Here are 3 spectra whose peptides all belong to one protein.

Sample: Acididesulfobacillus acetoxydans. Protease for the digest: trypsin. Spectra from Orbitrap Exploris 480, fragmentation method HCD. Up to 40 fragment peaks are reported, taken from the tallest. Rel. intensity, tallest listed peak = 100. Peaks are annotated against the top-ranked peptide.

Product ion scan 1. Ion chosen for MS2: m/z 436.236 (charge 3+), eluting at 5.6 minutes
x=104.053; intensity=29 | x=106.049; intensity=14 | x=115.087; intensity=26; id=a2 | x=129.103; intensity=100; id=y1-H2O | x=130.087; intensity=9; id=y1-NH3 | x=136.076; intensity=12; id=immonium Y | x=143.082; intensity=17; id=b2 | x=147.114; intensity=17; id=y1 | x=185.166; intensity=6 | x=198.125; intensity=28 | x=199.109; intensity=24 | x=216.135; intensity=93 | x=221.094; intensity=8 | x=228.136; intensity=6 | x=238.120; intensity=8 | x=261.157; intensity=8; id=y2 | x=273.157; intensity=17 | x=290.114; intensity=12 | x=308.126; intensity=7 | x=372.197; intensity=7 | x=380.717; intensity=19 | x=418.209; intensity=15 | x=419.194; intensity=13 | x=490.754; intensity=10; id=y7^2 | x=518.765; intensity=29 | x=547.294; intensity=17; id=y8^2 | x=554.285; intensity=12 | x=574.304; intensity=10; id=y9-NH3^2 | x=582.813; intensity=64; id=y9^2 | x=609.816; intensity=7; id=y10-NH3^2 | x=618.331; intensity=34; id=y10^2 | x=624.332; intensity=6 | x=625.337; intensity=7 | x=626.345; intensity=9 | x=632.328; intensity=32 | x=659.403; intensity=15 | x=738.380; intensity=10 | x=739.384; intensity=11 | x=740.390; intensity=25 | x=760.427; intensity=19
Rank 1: AAAIYREDRNK
Est. probability: 99%
Alternative assignments: nothing close

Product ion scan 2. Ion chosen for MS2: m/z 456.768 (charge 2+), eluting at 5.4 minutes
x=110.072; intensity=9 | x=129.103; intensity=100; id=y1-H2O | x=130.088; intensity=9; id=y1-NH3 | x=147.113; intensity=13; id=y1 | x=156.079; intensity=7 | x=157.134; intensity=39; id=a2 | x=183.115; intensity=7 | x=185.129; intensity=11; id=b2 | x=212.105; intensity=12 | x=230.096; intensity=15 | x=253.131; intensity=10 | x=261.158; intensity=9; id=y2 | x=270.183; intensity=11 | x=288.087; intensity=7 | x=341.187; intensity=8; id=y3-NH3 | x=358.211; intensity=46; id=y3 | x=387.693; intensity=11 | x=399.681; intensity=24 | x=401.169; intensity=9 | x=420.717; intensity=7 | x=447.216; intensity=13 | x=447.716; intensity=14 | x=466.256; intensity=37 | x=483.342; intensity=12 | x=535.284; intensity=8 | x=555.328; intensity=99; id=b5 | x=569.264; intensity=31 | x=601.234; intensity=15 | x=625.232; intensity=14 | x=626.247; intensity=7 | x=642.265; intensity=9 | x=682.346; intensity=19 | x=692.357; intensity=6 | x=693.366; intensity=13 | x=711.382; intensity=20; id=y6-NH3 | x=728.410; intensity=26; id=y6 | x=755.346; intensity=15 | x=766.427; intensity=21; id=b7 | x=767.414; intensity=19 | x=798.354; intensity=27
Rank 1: AIVRDPNK
Est. probability: 99%
Alternative assignments: nothing close

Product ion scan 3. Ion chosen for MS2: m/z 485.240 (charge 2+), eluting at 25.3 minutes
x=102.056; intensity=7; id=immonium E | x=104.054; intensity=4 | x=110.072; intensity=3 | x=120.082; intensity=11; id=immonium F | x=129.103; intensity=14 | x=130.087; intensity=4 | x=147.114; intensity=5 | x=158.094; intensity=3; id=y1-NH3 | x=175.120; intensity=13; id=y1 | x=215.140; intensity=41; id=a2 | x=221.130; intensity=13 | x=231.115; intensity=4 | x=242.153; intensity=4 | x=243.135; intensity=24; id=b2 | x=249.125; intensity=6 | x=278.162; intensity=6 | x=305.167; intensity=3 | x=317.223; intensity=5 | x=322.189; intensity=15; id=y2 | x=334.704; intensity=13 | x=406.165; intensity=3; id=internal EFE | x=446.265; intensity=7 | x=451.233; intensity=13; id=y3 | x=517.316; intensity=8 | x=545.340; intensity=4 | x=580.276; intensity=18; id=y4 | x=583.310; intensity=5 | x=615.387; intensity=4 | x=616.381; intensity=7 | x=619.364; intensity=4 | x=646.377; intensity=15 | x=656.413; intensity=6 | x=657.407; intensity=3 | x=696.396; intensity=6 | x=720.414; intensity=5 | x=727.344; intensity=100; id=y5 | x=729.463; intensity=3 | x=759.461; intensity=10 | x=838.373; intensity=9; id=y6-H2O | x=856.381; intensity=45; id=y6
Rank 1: IEFEEFR
Est. probability: 99%
Alternative assignments: nothing close
Another precursor seems to contribute: PEKEVILTVEGLK (3+), giving 147.114 y1, 446.265 y4, 583.310 b5, 646.377 y6, 696.396 b6, 759.461 y7

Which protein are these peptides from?
Ferredoxin hydrogenase (DEACI_0388, A0A8S0VY21).

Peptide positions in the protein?
AIVRDPNK (144-151), IEFEEFR (449-455), AAAIYREDRNK (529-539).

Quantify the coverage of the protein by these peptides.
The coverage comes to 26 of 580 residues, or 4%.